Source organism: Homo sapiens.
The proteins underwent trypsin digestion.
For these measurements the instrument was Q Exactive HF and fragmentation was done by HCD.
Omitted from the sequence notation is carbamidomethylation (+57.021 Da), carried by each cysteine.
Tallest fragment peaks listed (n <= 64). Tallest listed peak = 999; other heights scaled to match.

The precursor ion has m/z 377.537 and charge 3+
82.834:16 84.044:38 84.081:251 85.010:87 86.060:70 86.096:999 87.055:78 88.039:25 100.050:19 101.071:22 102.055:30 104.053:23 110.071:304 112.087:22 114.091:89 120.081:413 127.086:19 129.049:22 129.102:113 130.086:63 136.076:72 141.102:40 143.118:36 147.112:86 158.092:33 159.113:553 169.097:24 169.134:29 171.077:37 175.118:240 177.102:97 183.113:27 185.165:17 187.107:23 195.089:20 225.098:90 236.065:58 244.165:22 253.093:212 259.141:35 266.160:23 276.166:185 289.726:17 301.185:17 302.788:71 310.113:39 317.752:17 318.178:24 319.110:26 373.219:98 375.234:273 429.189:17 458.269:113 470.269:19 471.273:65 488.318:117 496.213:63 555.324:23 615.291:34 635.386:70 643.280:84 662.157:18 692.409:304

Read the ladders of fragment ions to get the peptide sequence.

Precursor m/z = 377.537, charge = 3+, neutral mass = 1129.589 Da.

From a start of water plus a proton (19.018), the y ions read from the C-terminal end:
y1 175.118: +156.100 = R
y2 276.166: +101.048 = T
y3 375.234: +99.068 = V
y4 488.318: +113.084 = L/I
y5 635.386: +147.068 = F
y6 692.409: +57.023 = G
Last y ion to MH+: 438.19 = a gap, not read here

b series | from N-terminus | start H+ (1.007):
b2 187.107: +186.100 = a gap consistent with S + V
b? 496.213: +309.106 = a gap, not read here
b? 643.280: +147.067 = F

Joining the ladders at b 187.107 and y 692.409: 252.09 = a gap consistent with D + H

Putting the steps together: [gap 186.100][gap 252.09]GFLVTR. This is not a full sequence. Mass does not tell L from I, so L stands for either.

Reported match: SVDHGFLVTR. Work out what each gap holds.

186.100 Da is SV, whose residues add up to 186.100.
252.09 Da is DH, whose residues add up to 252.086.
Peptide mass: 1129.588 Da (calculated).

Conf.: confident
Marked peaks: y1 = 175.118, y2 = 276.166, y3 = 375.234, y4 = 488.318, y5 = 635.386, y6 = 692.409, b2 = 187.107, b5 = 496.213, b6 = 643.280, y1-NH3 = 158.092, y2-NH3 = 259.141, b2-H2O = 169.097, a2 = 159.113, a6 = 615.291, int HG = 195.089, int DH-CO = 225.098, int DH = 253.093, int DHG = 310.113, int GFL = 318.178, immonium L/I = 86.096, immonium D = 88.039, immonium H = 110.071, immonium R-NH3 = 112.087, immonium F = 120.081